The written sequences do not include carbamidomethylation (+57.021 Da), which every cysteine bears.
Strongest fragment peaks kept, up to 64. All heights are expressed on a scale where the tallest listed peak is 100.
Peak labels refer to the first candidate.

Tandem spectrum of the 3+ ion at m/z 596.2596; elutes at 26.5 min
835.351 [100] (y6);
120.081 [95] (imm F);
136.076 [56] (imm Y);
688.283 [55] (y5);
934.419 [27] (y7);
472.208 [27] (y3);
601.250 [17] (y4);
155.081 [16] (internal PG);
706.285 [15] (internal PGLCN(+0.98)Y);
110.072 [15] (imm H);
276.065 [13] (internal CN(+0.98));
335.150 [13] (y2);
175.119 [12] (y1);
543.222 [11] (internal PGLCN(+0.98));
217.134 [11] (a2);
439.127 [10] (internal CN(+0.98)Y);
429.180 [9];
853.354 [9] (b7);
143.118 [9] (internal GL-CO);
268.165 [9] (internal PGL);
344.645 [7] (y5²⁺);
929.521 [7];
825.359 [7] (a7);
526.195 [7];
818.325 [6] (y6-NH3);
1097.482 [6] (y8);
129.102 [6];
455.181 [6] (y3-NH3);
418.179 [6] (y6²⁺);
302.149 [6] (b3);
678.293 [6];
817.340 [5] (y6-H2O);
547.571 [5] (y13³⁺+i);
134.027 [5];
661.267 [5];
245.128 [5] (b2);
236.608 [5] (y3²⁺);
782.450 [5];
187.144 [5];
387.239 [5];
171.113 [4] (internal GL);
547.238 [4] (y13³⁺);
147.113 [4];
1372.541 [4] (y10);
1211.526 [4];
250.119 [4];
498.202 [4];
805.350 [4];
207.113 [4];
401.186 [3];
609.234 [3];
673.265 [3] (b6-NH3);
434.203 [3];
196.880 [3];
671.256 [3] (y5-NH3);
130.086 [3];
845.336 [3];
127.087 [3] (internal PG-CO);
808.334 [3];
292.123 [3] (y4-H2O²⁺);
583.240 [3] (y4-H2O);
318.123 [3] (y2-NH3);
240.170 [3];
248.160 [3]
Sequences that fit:
* FPGLCN(+0.98)YVFSEHCR, highly likely
PTMs: deamidation on N6; Formula: C79H111N21O23S2; Error: -1.9 ppm; Matched intensity: 85%; Bonds covered: 12 of 13; Observed mass: 1785.757 Da

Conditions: The material is from Homo sapiens. Sample details: material: sputum. enzyme=trypsin. Instrument used: Q Exactive HF.